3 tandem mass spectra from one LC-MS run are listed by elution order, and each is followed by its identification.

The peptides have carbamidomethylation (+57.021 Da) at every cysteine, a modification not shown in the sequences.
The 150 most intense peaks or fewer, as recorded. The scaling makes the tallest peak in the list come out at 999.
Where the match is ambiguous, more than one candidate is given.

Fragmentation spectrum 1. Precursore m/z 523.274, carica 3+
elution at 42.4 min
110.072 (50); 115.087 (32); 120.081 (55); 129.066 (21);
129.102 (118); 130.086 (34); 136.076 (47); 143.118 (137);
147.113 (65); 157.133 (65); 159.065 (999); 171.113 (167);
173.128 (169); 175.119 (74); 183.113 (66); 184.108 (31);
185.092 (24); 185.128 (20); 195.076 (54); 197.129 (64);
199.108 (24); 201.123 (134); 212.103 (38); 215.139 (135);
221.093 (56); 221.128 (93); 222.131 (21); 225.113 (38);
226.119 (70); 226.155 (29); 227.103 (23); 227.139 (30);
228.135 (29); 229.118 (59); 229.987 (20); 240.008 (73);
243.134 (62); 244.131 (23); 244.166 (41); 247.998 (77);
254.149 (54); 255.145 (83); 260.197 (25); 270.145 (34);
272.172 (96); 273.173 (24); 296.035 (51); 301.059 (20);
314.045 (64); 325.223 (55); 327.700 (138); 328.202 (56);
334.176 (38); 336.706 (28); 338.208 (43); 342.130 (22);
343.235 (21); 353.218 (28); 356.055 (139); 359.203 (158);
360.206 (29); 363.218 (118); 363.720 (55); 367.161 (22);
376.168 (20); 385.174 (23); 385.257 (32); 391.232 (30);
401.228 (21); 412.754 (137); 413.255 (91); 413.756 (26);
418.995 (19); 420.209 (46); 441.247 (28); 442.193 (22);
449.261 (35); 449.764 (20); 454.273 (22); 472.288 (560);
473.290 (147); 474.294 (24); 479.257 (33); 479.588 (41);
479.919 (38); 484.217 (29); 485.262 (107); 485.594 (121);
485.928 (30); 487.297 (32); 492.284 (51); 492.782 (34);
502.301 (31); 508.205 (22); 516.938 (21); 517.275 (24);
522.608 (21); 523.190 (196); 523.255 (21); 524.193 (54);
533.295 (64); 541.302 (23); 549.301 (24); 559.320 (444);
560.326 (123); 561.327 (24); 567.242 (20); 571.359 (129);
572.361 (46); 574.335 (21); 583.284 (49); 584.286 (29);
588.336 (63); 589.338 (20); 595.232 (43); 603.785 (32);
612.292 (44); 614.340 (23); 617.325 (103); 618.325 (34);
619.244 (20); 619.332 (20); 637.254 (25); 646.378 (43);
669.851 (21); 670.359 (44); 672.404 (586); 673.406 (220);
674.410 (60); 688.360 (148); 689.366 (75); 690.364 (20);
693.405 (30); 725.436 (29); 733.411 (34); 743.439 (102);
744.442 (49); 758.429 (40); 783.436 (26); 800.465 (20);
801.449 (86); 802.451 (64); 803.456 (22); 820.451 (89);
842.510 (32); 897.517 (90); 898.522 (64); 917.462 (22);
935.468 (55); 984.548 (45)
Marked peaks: 175.119 [y1]; 272.172 [y2]; 359.203 [y3]; 472.288 [y4]; 559.320 [y5]; 672.404 [y6]; 336.706 [y6++]; 800.465 [y7]; 897.517 [y8]; 449.261 [y8++]; 984.548 [y9]; 614.340 [y11++]; 485.262 [y13+++]; 212.103 [b2]; 255.145 [y2-NH3]; 454.273 [y4-H2O]; 228.135 [y4-NH3++]; 327.700 [y6-H2O++]; 783.436 [y7-NH3]; 669.851 [y12-H2O++]; 195.076 [b2-NH3]; 567.242 [b5-NH3]; 376.168 [b7-NH3++]; 184.108 [a2]; 517.275 [prec-H2O+++]; 342.130 [internal PED]; 441.247 [internal KSPQ]; 273.173 [y2 iso1]; 328.202 [y6-H2O++ iso1]; 360.206 [y3 iso1]; 449.764 [y8++ iso1]; 473.290 [y4 iso1]; 474.294 [y4 iso2]; 485.594 [y13+++ iso1]; 485.928 [y13+++ iso2]; 560.326 [y5 iso1]; 561.327 [y5 iso2]; 673.406 [y6 iso1]; 674.410 [y6 iso2]; 898.522 [y8 iso1]
Candidate peptides:
  NPEDKSPQLSLSPR [high, 99%]

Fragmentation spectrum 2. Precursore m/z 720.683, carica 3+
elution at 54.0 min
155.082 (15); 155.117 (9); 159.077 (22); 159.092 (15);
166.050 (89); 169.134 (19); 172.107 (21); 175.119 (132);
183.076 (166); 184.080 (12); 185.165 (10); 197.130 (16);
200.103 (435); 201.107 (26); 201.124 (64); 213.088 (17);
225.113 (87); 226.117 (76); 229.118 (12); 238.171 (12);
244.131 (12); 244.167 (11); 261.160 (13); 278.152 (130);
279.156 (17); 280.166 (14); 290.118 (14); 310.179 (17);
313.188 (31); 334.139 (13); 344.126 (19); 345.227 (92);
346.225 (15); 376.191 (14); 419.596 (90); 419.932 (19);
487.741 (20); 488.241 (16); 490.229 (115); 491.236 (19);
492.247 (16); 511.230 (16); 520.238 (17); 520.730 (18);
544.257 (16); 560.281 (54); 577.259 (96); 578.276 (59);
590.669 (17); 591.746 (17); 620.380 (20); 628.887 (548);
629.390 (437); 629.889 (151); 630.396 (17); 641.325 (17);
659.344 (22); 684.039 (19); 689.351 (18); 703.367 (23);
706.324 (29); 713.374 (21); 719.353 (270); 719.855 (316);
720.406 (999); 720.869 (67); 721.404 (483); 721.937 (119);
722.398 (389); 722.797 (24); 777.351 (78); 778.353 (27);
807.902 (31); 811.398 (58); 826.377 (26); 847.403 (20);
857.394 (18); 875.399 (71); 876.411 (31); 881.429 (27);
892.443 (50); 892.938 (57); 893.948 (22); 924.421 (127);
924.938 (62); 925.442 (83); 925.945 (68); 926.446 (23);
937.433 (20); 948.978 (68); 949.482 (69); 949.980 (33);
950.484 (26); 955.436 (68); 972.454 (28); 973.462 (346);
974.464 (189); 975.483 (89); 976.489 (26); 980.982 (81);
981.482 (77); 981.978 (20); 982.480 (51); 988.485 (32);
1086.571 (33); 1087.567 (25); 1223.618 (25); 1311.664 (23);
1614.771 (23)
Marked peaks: 278.152 [y2]; 490.229 [y4]; 577.259 [y5]; 777.351 [y7]; 973.462 [y9]; 1086.571 [y10]; 1223.618 [y11]; 924.421 [y17++]; 980.982 [y18++]; 200.103 [b2]; 313.188 [b3]; 937.433 [b9]; 955.436 [y9-H2O]; 948.978 [y18-CH4SO++]; 972.454 [y18-NH3++]; 183.076 [b2-NH3]; 172.107 [a2]; 344.126 [internal PDM]; 184.080 [b2-NH3 iso1]; 201.107 [b2 iso1]; 279.156 [y2 iso1]; 491.236 [y4 iso1]; 778.353 [y7 iso1]; 949.482 [y18-CH4SO++ iso1]; 949.980 [y18-CH4SO++ iso2]; 950.484 [y18-CH4SO++ iso3]; 974.464 [y9 iso1]; 981.482 [y18++ iso1]; 981.978 [y18++ iso2]; 1087.567 [y10 iso1]
Candidate peptides:
  AQISM(ox)TTTSHLPVAESPDMK [fairly high, 90%]

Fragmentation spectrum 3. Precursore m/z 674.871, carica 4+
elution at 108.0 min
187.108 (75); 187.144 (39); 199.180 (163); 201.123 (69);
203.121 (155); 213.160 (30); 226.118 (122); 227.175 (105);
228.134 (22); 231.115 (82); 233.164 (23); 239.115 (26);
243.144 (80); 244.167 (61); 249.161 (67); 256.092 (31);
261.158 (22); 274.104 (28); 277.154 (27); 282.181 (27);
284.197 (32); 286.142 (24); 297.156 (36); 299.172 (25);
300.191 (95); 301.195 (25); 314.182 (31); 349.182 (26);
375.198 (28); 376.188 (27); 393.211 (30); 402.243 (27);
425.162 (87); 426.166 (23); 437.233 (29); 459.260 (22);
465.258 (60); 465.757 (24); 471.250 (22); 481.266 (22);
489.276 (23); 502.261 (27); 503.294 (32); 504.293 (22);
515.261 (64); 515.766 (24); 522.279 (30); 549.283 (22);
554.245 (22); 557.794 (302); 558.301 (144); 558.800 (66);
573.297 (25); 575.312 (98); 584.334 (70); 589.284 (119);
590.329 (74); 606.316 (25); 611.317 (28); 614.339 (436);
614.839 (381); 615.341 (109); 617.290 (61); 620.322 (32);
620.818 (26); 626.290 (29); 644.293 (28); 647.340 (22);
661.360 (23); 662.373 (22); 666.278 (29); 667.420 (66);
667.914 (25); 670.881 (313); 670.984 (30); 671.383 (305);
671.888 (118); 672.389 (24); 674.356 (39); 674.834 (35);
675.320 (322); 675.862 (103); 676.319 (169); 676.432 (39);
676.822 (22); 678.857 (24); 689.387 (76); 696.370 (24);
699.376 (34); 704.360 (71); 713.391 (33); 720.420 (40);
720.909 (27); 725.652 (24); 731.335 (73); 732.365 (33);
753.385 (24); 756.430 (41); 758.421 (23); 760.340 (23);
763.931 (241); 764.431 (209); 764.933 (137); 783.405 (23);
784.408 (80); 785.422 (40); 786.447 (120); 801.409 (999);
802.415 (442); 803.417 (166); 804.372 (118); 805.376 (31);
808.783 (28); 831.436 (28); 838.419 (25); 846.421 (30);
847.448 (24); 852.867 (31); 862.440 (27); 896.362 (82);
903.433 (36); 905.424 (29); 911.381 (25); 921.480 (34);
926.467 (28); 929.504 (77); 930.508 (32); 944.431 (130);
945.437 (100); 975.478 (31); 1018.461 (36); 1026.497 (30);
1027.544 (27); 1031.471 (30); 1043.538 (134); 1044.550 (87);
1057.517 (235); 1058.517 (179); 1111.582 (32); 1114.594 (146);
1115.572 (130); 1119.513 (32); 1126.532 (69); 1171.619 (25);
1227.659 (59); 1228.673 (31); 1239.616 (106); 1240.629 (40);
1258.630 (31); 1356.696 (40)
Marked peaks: 575.312 [y5]; 704.360 [y6]; 801.409 [y7]; 929.504 [y8]; 465.258 [y8++]; 1043.538 [y9]; 522.279 [y9++]; 1114.594 [y10]; 557.794 [y10++]; 1227.659 [y11]; 614.339 [y11++]; 670.881 [y12++]; 720.420 [y13++]; 763.931 [y14++]; 274.104 [b3]; 644.293 [b7]; 944.431 [b10]; 1057.517 [b11]; 1356.696 [b14]; 678.857 [b14++]; 783.405 [y7-H2O]; 549.283 [y10-NH3++]; 662.373 [y12-NH3++]; 256.092 [b3-H2O]; 626.290 [b7-H2O]; 1239.616 [b13-H2O]; 620.322 [b13-H2O++]; 187.108 [internal SV]; 199.180 [internal II-CO]; 201.123 [internal IS]; 213.160 [internal VI]; 227.175 [internal II]; 243.144 [internal NK]; 282.181 [internal ISV-H2O]; 286.142 [internal GDI]; 299.172 [internal IAN]; 300.191 [internal ISV]; 314.182 [internal ANK]; 301.195 [internal ISV iso1]; 465.757 [y8++ iso1]; 558.301 [y10++ iso1]; 558.800 [y10++ iso2]; 614.839 [y11++ iso1]; 615.341 [y11++ iso2]; 620.818 [b13-H2O++ iso1]; 671.383 [y12++ iso1]; 671.888 [y12++ iso2]; 672.389 [y12++ iso3]; 764.431 [y14++ iso1]; 764.933 [y14++ iso2]; 802.415 [y7 iso1]; 803.417 [y7 iso2]; 930.508 [y8 iso1]; 945.437 [b10 iso1]; 1044.550 [y9 iso1]; 1058.517 [b11 iso1]; 1240.629 [b13-H2O iso1]
Candidate peptides:
  GSEAEGLKGDIISVIIANKPEASLER [high, 99%]

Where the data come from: The sample was sourced from Homo sapiens. The sample: strain: SNU175. Enzymatic digestion was performed using trypsin. Fragmented by HCD.